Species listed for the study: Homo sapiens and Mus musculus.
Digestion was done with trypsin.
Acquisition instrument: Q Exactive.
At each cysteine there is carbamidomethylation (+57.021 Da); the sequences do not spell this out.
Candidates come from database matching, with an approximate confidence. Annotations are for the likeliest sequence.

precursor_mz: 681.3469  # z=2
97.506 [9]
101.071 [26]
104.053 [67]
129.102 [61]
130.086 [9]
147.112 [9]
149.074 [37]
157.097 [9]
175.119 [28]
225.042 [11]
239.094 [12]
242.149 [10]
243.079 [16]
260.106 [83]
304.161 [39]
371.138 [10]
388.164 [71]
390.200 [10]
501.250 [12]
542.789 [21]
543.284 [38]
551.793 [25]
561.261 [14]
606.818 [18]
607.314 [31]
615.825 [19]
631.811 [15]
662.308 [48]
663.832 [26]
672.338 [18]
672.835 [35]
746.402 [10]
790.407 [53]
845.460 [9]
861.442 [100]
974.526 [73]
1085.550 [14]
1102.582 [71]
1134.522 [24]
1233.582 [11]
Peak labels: 175.119 y1, 304.161 y2, 561.261 y4, 662.308 y5, 790.407 y6, 861.442 y7, 974.526 y8, 1102.582 y9, 551.793 y9 2+, 615.825 y10 2+, 260.106 b2, 388.164 b3, 501.250 b4, 1085.550 y9-NH3, 542.789 y9-H2O 2+, 543.284 y9-NH3 2+, 606.818 y10-H2O 2+, 607.314 y10-NH3 2+, 243.079 b2-NH3, 371.138 b3-NH3, 672.338 precursor-H2O 2+, 672.835 precursor-NH3 2+, 242.149 int(QL), 101.071 immonium Q, 104.053 immonium M
Peptide: MQQLAKTQEER (confident, 99%)
Mods: none
Elemental formula: C55H96N18O20S
Calculated monoisotopic mass: 1360.6769 Da
Cleavages seen: 9 of 10
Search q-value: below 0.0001
Precursor neutral mass: 1360.679 Da
Residues the ladder does not order: Q8-E9